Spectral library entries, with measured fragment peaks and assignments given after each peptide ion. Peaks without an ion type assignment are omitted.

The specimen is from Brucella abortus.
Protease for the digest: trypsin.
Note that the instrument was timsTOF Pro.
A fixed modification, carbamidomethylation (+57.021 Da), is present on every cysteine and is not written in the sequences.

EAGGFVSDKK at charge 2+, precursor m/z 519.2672
mass 275.212 height 20.2 annotation y2+
mass 297.118 height 31.2 annotation b4-H2O+
mass 444.191 height 39.0 annotation b5-H2O+
mass 454.748 height 58.7 annotation y9++
mass 460.244 height 28.0 annotation y4-NH3+
mass 477.271 height 100.0 annotation y4+
mass 510.750 height 36.2 annotation p-NH3++
mass 543.252 height 28.0 annotation b6-H2O+
mass 558.326 height 29.4 annotation y5-H2O+
mass 576.330 height 54.1 annotation y5+
mass 630.294 height 25.7 annotation b7-H2O+
mass 819.440 height 15.6 annotation y8-H2O+
mass 837.446 height 47.2 annotation y8+
mass 908.490 height 51.4 annotation y9+
Confidence: 0.99